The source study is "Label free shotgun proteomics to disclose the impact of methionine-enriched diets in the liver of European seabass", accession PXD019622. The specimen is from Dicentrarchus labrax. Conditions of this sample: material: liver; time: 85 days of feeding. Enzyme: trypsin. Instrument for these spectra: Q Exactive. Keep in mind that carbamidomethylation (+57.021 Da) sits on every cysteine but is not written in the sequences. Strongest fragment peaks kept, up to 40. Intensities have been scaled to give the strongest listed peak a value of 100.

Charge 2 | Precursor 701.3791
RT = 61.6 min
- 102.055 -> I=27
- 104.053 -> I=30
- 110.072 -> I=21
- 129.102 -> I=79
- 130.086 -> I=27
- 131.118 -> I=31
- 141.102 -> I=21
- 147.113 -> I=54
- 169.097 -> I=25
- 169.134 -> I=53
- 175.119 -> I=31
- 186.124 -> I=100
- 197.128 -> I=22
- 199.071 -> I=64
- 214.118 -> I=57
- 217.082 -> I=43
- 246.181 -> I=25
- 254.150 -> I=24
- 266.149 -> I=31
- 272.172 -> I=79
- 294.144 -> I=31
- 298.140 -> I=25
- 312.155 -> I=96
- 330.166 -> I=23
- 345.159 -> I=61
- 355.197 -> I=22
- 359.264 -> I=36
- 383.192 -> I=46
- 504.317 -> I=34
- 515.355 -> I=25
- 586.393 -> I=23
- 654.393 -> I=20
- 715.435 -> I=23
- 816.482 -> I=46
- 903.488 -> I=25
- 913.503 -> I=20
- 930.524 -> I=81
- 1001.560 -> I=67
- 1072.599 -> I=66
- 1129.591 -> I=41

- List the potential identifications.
    ESIAANTEAGVLVK (0.90)

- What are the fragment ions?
  102.055 = a_1, 129.102 = y_1-H2O, 130.086 = y_1-NH3, 147.113 = y_1, 199.071 = b_2-H2O, 217.082 = b_2, 246.181 = y_2, 312.155 = b_3-H2O, 330.166 = b_3, 359.264 = y_3, 383.192 = b_4-H2O, 515.355 = y_5, 586.393 = y_6, 715.435 = y_7, 816.482 = y_8, 913.503 = y_9-NH3, 930.524 = y_9, 1001.560 = y_10, 1072.599 = y_11

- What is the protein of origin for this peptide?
  GTP:AMP phosphotransferase AK3, mitochondrial (AK3, A0A8C4IMU6), residues 41 to 54.

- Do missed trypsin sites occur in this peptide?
  There are none.